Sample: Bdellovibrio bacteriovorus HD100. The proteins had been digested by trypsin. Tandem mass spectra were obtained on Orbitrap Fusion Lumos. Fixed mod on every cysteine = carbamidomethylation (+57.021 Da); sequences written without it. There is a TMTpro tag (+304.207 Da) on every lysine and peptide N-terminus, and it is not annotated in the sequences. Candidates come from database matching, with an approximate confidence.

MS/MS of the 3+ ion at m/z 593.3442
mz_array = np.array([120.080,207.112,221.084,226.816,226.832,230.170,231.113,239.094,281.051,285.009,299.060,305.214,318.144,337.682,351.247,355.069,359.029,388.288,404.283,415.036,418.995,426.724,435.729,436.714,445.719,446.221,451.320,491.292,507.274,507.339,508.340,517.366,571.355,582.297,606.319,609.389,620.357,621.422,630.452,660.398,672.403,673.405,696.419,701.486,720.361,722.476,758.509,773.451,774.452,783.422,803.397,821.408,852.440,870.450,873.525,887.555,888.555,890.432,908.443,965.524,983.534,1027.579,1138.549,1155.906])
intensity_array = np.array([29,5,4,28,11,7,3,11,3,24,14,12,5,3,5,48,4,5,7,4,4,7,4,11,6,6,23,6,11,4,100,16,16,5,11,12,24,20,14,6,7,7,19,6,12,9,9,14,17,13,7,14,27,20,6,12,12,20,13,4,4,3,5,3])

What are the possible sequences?
#1 SDLYSLVSTGK, 99%

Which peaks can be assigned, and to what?
451.320 (y1), 508.340 (y2), 609.389 (y3), 696.419 (y4), 507.274 (b2), 620.357 (b3), 783.422 (b4), 870.450 (b5), 983.534 (b6), 852.440 (b5-18), 965.524 (b6-18), 305.214 (tag ion)

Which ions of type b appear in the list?
b2, b3, b4, b5 and b6.

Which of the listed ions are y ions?
y1, y2, y3 and y4.